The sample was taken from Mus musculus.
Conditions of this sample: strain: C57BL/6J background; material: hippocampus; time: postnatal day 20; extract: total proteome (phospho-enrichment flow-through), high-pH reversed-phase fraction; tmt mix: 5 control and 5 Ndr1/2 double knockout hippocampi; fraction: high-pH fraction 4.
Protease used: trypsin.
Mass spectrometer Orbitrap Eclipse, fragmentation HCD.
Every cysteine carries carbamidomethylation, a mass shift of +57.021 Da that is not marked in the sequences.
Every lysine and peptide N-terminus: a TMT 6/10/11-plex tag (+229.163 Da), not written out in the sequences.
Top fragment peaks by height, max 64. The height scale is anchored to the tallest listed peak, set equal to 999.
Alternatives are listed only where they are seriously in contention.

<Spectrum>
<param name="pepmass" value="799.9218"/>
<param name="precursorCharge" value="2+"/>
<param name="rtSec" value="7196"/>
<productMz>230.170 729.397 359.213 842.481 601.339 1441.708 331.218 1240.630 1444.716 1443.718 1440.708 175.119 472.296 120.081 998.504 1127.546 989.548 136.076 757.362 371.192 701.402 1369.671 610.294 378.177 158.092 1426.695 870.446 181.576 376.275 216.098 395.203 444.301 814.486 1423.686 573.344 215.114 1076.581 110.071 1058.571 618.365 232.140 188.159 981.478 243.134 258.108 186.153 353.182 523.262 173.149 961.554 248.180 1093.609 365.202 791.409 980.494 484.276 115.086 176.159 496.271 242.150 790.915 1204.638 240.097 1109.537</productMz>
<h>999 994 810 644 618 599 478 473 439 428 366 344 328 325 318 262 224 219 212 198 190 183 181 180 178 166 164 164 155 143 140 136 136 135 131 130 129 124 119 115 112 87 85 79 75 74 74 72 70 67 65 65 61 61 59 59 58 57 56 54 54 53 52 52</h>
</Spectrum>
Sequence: ELEQLFSQYGR (prob. 0.99)
Monoisotopic mass: 1597.8303 Da
Share of listed intensity explained: 75%
Neutral mass: 1597.829 Da
Residues whose order the peaks leave open: none
Marked peaks:
- 120.081: imm. F
- 136.076: imm. Y
- 158.092: y1-NH3
- 175.119: y1
- 215.114: y2-NH3
- 216.098: internal SQ
- 230.170: cleaved tag
- 232.140: y2
- 240.097: internal EQ-H2O
- 242.150: internal QL
- 243.134: internal LE
- 258.108: internal EQ
- 331.218: a1
- 353.182: internal LEQ-H2O
- 359.213: b1
- 371.192: internal LEQ
- 378.177: y3-NH3
- 395.203: y3
- 444.301: a2
- 472.296: b2
- 484.276: internal LEQL
- 523.262: y4
- 573.344: a3
- 601.339: b3
- 610.294: y5
- 701.402: a4
- 729.397: b4
- 757.362: y6
- 790.915: precursor-H2O++
- 791.409: precursor-NH3++
- 814.486: a5
- 842.481: b5
- 870.446: y7
- 961.554: a6
- 980.494: y8-H2O
- 981.478: y8-NH3
- 989.548: b6
- 998.504: y8
- 1058.571: b7-H2O
- 1076.581: b7
- 1109.537: y9-H2O
- 1127.546: y9
- 1204.638: b8
- 1240.630: y10